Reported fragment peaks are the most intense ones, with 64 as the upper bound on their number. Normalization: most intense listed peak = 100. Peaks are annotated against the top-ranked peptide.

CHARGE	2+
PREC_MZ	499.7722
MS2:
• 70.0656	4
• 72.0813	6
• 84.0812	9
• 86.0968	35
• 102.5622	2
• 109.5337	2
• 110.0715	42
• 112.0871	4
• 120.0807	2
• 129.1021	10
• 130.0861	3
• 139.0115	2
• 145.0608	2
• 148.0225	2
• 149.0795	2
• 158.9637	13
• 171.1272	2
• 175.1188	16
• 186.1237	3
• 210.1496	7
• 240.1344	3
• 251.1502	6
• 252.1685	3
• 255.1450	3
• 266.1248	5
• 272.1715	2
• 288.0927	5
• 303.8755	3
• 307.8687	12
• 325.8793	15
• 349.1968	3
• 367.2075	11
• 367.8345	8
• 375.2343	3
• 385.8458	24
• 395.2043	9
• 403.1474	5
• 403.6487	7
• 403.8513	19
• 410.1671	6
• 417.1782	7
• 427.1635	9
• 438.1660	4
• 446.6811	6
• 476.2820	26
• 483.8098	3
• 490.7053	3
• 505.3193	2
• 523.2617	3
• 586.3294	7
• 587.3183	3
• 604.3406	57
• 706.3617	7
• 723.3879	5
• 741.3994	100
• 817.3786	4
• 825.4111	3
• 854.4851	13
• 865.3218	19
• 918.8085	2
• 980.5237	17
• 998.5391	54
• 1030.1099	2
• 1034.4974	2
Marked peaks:
  175.1188 y1 +R
  375.2343 y3 +SI
  476.2820 y4 +T
  604.3406 y5 +Q
  741.3994 y6 +H
  854.4851 y7 +L
  145.0608 b2 +GS
  395.2043 b4 +LH
  523.2617 b5 +Q
  586.3294 y5-H2O
  587.3183 y5-NH3
  723.3879 y6-H2O
  240.1344 b3-H2O
  367.2075 a4
  998.5391 precursor
  251.1502 int LH
  266.1248 int HQ
  86.0968 Imm-L/I
  110.0715 Imm-H
  112.0871 Imm-R-NH3
Peptide candidates: {"GSLHQTSIR": "very high, 99%"}
Calculated mass: 997.5305 Da
Error: -0.6 ppm
Share of listed intensity explained: 59%
Taxon: Candidatus Nitrosocaldus
Peptide ends: one end was not made by the enzyme

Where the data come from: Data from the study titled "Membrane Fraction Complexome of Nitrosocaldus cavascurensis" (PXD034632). Sample species: Candidatus Nitrosocaldus cavascurensis. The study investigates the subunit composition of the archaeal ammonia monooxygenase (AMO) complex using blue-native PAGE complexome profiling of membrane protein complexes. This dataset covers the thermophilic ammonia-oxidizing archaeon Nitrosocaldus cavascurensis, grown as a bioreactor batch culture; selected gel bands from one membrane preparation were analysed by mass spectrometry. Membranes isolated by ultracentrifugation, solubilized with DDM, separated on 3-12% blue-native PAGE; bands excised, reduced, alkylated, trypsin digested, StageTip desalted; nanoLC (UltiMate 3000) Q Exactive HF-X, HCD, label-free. Enzymatic digestion was performed using trypsin. Note that fragments of known charge are reported as if singly charged.